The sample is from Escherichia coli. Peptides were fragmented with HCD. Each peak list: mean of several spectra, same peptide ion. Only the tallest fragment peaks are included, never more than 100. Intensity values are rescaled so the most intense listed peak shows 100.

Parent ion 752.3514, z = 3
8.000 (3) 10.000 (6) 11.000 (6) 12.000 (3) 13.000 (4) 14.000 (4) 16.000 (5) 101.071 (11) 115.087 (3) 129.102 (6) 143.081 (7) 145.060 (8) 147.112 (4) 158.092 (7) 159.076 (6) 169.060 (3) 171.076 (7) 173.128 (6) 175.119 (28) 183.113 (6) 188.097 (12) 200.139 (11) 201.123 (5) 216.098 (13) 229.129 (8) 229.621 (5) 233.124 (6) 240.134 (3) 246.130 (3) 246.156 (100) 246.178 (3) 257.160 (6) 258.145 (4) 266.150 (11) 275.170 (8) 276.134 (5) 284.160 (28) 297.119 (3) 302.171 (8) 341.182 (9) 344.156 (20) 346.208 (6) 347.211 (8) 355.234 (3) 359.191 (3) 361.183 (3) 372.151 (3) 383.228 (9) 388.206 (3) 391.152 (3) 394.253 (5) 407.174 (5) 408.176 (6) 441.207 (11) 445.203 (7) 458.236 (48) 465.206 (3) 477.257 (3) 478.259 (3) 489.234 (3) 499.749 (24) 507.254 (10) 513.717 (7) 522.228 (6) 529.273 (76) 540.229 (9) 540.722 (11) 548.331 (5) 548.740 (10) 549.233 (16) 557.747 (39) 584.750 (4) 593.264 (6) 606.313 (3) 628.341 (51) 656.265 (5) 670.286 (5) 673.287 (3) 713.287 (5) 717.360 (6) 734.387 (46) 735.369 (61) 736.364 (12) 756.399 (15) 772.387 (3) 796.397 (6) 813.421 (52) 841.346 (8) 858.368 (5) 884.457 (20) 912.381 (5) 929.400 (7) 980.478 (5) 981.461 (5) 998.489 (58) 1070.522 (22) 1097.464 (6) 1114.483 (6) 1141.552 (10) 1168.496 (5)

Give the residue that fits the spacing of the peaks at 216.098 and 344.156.
Delta = 128.058; match: glutamine (Q) (residue mass 128.059).

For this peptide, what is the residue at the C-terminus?
Residue: arginine (R).

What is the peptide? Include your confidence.
#1 SGAQTNNGQANAAADAGQVAPDAR | near certain

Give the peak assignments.
175.12  y1
246.16  y2
361.18  y3
458.24  y4
229.62  y4 2+
529.27  y5
628.34  y6
756.40  y7
813.42  y8
884.46  y9
1070.52  y11
1141.55  y12
145.06  b2
216.10  b3
344.16  b4
445.20  b5
673.29  b7
858.37  b9
929.40  b10
1114.48  b12
158.09  y1-NH3
229.13  y2-NH3
441.21  y4-NH3
796.40  y8-NH3
656.27  b7-NH3
713.29  b8-NH3
841.35  b9-NH3
912.38  b10-NH3
1097.46  b12-NH3
1168.50  b13-NH3
115.09  internal AA-CO
143.08  internal AA
372.15  internal DAGQ
101.07  Q immonium

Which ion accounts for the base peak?
Peak at m/z 246.156, assigned y2: the last 2 residues (AR), charge 1+.

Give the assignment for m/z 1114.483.
What appears at m/z 1114.483 is b12, namely the first 12 residues (SGAQTNNGQANA), charge 1+.